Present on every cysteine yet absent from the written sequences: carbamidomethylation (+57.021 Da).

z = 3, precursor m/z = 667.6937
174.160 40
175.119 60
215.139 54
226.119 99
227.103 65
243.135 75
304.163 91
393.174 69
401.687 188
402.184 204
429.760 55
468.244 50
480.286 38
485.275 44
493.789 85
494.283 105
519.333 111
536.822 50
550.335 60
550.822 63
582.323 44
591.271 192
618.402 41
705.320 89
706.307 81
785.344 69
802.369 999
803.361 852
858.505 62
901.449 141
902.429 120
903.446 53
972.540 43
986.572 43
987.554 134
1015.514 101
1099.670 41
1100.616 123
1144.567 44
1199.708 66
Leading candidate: KYKVPQ(deam)LEIVPNSAEER (90%)
Formula: C89H145N23O29
Calculated mass: 2000.0579 Da
Explained intensity: 55%
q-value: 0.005
Protein match: Alpha-S1-casein (CSN1S1, P02662)
Protein positions: 118-134
Neutral mass: 2000.059 Da
Stretches of unproven order: K1-V4, P5-L7, S13-E15
Identified fragments: y7 = 802.369, y5 = 591.271, y7 2+ = 401.687, y8 = 901.449, b8 = 987.554, b4 = 519.333, b8 2+ = 494.283, y2 = 304.163, y6 = 705.320, int. Q(deam)L = 243.135, y7-NH3 = 785.344, y7-NH3 2+ = 393.174, b10 = 1199.708, int. PQ(deam) = 227.103, b9 2+ = 550.822, b7 = 858.505, y1 = 175.119, b7 2+ = 429.760, int. Q(deam)L-CO = 215.139, b8-H2O 2+ = 485.275

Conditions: The sample material stems from Homo sapiens. Digestion of the proteins employed trypsin. Instrument: Orbitrap Exploris 480, HCD.